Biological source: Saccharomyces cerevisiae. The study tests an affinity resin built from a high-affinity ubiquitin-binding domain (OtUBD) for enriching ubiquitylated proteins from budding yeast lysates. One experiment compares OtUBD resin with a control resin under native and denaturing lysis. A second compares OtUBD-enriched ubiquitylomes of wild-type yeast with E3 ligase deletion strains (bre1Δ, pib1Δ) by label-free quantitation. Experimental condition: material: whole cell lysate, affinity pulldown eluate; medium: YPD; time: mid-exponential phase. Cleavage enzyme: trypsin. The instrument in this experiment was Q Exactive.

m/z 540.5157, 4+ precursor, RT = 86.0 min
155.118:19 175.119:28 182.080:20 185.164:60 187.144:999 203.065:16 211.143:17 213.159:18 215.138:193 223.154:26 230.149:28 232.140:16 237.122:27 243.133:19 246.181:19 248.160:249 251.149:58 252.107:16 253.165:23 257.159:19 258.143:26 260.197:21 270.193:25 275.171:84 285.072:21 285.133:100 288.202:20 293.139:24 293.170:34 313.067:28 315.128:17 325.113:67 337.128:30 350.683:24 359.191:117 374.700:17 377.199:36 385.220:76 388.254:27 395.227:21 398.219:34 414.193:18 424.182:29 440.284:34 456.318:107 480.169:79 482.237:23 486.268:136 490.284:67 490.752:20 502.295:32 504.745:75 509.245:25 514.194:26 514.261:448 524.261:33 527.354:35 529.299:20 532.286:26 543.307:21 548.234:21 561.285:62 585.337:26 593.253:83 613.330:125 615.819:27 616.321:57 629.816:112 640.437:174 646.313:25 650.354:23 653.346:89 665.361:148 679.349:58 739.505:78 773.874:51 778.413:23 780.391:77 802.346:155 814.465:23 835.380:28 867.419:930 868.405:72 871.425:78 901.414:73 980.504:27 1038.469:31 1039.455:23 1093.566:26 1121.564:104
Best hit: LRDEVSGNHLHVC[+45.9877]YIETK, very strong
Theoretical neutral mass: 2158.0299 Da
Intensity explained: 33%
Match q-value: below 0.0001
Measured neutral mass: 2158.034 Da
Stretches of unproven order: L1-R2, G7-N8, T17-K18
Fragment ions: 248.160 (y2), 377.199 (y3), 490.284 (y4), 653.346 (y5), 802.346 (y6), 901.414 (y7), 1038.469 (y8), 270.193 (b2), 385.220 (b3), 514.261 (b4), 613.330 (b5), 350.683 (b6 2+), 871.425 (b8), 504.745 (b9 2+), 1121.564 (b10), 561.285 (b10 2+), 629.816 (b11 2+), 679.349 (b12 2+), 835.380 (b14 2+), 230.149 (y2-H2O), 359.191 (y3-H2O), 253.165 (b2-NH3), 486.268 (a4), 585.337 (a5), 1093.566 (a10)